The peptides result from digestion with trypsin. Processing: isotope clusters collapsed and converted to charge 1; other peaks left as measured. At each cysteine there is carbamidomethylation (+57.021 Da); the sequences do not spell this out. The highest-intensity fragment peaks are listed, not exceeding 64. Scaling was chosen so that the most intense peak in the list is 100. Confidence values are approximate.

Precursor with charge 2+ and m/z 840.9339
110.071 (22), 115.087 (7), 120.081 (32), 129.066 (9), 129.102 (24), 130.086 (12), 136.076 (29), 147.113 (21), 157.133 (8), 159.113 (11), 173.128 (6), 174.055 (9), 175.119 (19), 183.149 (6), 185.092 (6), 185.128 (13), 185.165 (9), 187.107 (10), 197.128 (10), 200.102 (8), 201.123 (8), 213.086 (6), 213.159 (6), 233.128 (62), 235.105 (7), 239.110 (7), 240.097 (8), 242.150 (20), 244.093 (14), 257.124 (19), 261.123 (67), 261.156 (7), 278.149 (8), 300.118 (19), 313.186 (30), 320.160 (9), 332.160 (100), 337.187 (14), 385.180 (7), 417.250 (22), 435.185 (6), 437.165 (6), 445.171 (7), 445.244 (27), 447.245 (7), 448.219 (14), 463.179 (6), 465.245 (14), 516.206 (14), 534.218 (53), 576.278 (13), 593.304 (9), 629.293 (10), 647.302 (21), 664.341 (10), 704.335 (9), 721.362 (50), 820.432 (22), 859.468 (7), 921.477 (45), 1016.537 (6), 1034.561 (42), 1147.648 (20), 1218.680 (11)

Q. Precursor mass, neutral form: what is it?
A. 1679.853 Da = 2 × (m/z − 1.00728).

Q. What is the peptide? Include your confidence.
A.
1. SDPYAIITVGAQQW(+3.99)K (confidence 90%)

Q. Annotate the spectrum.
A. 129.066 = int. GA; 129.102 = y1-18; 130.086 = y1-17; 136.076 = imm(Y); 147.113 = y1; 157.133 = int. AI-28; 173.128 = int. TV-28; 185.092 = int. DP-28; 185.128 = int. AI; 200.102 = int. AQ; 201.123 = int. TV; 213.086 = int. DP; 233.128 = int. PY-28; 235.105 = int. YA; 257.124 = int. QQ; 261.123 = int. PY; 300.118 = b3; 320.160 = y2-17; 332.160 = int. PYA; 337.187 = y2; 385.180 = int. GAQQ; 435.185 = a4; 445.171 = b4-18; 445.244 = int. PYAI; 448.219 = y3-17; 463.179 = b4; 465.245 = y3; 516.206 = b5-18; 534.218 = b5; 576.278 = y4-17; 593.304 = y4; 629.293 = b6-18; 647.302 = b6; 664.341 = y5; 704.335 = y6-17; 721.362 = y6; 820.432 = y7; 921.477 = y8; 1034.561 = y9; 1147.648 = y10; 1218.680 = y11

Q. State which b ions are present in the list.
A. b3, b4, b5 and b6.

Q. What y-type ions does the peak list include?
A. y1, y2, y3, y4, y5, y6, y7, y8, y9, y10 and y11.

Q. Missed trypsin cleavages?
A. The peptide contains none.

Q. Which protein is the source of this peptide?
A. Extended synaptotagmin-1 isoform X1 (LOC118262409, A0A9R0EFH1, Spodoptera frugiperda), residues 326 to 340; it is shared, with other genes numbering 2.